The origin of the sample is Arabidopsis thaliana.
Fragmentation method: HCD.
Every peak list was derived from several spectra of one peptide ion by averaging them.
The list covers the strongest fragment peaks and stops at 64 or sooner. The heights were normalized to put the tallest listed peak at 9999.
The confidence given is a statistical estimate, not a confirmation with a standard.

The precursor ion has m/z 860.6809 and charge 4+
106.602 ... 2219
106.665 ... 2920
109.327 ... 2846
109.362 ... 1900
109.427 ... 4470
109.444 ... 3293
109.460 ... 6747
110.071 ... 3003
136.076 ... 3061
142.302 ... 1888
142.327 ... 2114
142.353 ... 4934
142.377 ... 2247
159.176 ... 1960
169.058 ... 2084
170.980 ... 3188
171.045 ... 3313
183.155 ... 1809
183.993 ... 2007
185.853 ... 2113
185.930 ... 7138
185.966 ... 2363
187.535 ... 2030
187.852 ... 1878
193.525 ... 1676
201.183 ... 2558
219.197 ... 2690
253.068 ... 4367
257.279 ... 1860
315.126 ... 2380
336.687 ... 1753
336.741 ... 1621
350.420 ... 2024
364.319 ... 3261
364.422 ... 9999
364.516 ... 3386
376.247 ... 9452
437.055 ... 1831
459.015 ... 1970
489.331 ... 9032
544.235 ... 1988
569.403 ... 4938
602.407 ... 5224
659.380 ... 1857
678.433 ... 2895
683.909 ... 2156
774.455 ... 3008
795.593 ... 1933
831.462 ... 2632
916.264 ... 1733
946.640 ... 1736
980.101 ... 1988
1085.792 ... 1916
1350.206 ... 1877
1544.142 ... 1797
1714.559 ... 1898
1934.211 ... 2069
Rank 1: (+304.21)-AILGDGC(+57.02)QMEGISNEAC(+57.02)SLAGHWGLGK(+304.21) (60%) or other (40%)
Interpreted peaks: 678.433: y4+, 376.247: b1+, 489.331: b2+, 602.407: b3+, 774.455: b5+, 831.462: b6+, 315.126: internal-NEA, 110.071: immonium H